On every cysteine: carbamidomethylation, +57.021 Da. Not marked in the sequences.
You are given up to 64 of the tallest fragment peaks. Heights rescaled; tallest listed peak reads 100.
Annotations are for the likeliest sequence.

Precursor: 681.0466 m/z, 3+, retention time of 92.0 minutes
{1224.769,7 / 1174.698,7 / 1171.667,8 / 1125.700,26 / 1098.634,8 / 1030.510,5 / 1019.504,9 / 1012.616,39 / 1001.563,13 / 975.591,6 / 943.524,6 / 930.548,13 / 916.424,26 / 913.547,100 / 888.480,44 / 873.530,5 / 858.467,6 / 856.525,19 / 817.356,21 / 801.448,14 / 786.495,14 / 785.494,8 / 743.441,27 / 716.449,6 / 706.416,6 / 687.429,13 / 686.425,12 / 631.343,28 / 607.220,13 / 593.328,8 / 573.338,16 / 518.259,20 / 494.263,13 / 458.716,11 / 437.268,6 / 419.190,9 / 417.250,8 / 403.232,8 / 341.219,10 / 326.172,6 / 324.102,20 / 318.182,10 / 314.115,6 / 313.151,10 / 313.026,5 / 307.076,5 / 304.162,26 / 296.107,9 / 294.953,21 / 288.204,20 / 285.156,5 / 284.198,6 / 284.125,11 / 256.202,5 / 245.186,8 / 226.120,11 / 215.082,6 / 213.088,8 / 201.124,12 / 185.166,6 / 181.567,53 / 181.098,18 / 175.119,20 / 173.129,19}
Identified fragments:
y1: 175.119
y2: 288.204
y3: 403.232
y4: 573.338
y5: 743.441
y6: 856.525
y7: 913.547
y8: 1012.616
y9: 1125.700
y10: 1224.769
b2: 324.102
b5: 607.220
b7: 817.356
b8: 916.424
a2: 296.107
int. PDA: 284.125
int. GLK(ac): 341.219
int. PDAPI: 494.263
int. PDAPIV: 593.328
Best candidate: YCPDAPIVLVGLK(ac)K(ac)DLR (prob. 90%)
Elemental formula: C93H153N23O26S
Calculated monoisotopic mass: 2040.1078 Da
Error: +5.0 ppm
Cleavages seen: 12 of 16
From protein: GTP-binding protein RHO2 (RHO2, P06781)
Neutral mass: 2040.118 Da
Order taken from the database: Y1-C2, P3-A5, P6-I7

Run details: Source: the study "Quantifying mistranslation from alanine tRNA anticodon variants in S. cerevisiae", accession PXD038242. The sample derives from Saccharomyces cerevisiae. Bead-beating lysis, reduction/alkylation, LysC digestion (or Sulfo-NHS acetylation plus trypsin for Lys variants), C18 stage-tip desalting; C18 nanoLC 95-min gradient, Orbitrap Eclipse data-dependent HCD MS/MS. The protease used was trypsin. The instrument in this experiment was Orbitrap Eclipse; ions were fragmented by HCD.